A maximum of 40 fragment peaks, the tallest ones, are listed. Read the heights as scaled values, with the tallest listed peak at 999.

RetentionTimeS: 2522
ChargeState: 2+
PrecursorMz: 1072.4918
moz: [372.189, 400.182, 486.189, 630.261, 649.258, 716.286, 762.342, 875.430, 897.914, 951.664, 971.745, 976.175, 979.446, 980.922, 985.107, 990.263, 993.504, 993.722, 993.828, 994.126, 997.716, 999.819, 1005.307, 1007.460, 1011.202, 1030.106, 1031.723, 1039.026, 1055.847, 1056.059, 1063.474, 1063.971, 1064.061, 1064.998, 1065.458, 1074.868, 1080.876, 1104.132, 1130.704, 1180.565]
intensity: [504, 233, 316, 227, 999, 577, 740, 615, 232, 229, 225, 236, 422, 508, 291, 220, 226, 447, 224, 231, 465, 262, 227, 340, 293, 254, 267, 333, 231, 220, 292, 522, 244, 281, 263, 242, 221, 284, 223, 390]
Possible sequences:
1) ADNVNDSTFTGFLLYHDTN - near certain, 99%
Modifications: none; Chemical formula: C94H134N24O34; Theoretical neutral mass: 2142.9494 Da; Share of listed intensity explained: 43%; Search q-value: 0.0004; Neutral mass: 2142.969 Da; Order not shown by the fragments: A1-D2, N3-V4, N5-S7, T8-F9, G11-F12, H16-N19
Fragment ions:
m/z 372.189: a4
m/z 400.182: b4
m/z 486.189: y4
m/z 649.258: y5
m/z 716.286: b7
m/z 762.342: y6
m/z 875.430: y7
m/z 979.446: y17(2+)
m/z 1063.474: p-H2O(2+)
m/z 1063.971: p-NH3(2+)
m/z 1065.458: b10
m/z 1180.565: y10

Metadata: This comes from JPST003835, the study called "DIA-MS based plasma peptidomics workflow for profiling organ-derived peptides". The specimen is from Mus musculus. Sample details: material: liver; extract: endogenous peptide extract. There was no protease digestion in this experiment. Mass spectrometer used: timsTOF HT.